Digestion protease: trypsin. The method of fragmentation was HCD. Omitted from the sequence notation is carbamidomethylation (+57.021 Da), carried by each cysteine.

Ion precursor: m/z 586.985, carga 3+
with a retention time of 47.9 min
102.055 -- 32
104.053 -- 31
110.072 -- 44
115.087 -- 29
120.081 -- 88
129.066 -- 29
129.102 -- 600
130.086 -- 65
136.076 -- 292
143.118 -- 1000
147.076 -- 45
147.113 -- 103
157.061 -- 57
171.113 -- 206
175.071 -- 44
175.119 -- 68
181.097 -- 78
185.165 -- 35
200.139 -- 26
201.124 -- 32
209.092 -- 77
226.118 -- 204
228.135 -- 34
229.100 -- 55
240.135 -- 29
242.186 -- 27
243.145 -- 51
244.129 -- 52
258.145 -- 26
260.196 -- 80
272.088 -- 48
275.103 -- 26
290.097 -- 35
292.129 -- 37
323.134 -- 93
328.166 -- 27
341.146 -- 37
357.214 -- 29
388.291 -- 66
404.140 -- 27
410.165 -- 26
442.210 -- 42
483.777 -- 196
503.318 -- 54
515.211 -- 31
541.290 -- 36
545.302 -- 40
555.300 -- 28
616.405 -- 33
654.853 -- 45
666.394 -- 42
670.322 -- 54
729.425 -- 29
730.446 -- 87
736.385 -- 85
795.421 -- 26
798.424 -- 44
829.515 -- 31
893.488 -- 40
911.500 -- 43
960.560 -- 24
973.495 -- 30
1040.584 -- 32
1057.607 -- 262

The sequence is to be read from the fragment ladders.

For the precursor at m/z 586.985 in charge state 3+, the neutral mass is 1757.933 Da.

Beginning at water plus a proton (19.018), read the y ions from the C-terminus:
y1 147.113: +128.095 = K
y2 260.196: +113.083 = L/I
y3 388.291: +128.095 = K
y4 503.318: +115.027 = D
y5 616.405: +113.087 = L/I
y6 730.446: +114.041 = N
y7 829.515: +99.069 = V
y8 960.560: +131.045 = M
y9 1057.607: +97.047 = P
From: last y ion; to: whole peptide (MH+); difference: 701.33 = a stretch of undetermined residues

In the b series, reading runs from the N-terminus and begins at a proton (1.007):
b2 171.113: +170.106 = a gap that may be A + V, or G + L/I (this step gives no order)
b3 258.145: +87.032 = S

From b 258.145, y 1057.607 and the neutral mass: 444.20 = a stretch of undetermined residues

Reading, N- to C-terminus: <gap 170.106>S<gap 444.20>PMVNLDKLK (unresolved stretches are given as masses). Read L as L or I.

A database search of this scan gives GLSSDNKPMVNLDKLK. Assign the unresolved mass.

GL accounts for the 170.106 gap (calc. 170.106).
SDNK accounts for the 444.20 gap (calc. 444.197).
Its calculated mass is 1757.935 Da, and the precursor gives 1757.933.

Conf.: 0.99
Interpreted peaks:
104.053	imm. M
129.102	y1-H2O
130.086	y1-NH3
143.118	a2
147.076	internal SS-CO
147.113	y1
157.061	internal SS-H2O
171.113	b2
175.071	internal SS
200.139	internal NL-CO
201.124	internal LS
228.135	internal NL
229.100	internal PM
240.135	b3-H2O
242.186	y2-H2O
243.145	internal NK
244.129	internal DK
258.145	b3
260.196	y2
272.088	internal SSD-H2O
290.097	internal SSD
328.166	internal PMV
357.214	y6-NH3²⁺
388.291	y3
404.140	internal SSDN
442.210	internal PMVN
503.318	y4
555.300	internal PMVNL
616.405	y5
670.322	internal PMVNLD
730.446	y6
829.515	y7
960.560	y8
1040.584	y9-NH3
1057.607	y9